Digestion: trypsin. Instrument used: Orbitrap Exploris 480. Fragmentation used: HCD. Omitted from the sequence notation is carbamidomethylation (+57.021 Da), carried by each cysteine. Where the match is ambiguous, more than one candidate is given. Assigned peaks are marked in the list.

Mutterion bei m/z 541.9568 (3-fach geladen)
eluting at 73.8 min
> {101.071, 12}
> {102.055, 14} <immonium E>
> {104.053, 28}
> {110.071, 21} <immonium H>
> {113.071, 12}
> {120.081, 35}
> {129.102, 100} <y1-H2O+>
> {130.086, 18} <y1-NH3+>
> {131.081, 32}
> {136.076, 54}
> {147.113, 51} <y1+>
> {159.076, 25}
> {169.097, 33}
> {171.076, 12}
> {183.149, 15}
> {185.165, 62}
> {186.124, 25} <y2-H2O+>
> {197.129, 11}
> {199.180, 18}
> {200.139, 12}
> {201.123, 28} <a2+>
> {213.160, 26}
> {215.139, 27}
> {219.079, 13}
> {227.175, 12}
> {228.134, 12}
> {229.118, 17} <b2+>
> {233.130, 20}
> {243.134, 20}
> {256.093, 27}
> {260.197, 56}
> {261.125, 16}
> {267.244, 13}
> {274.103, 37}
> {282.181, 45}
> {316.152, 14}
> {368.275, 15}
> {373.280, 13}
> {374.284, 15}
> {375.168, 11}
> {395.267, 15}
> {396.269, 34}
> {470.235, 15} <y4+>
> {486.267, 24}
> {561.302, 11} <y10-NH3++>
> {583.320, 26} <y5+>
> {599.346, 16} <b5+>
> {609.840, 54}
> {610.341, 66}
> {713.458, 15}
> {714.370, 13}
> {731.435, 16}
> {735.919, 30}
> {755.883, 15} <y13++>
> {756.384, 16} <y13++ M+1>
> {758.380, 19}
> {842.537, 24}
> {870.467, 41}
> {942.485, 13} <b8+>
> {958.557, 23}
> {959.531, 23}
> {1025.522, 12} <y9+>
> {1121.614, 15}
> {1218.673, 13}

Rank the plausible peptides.
LDEKIIDDVLEHGK (99%)
Probably co-isolated: ASDMPYNIDLKDLK (3+), giving b2+ at 159.076, y2+ at 260.197, b3+ at 274.103, y8+ at 958.557, y9+ at 1121.614, y10+ at 1218.673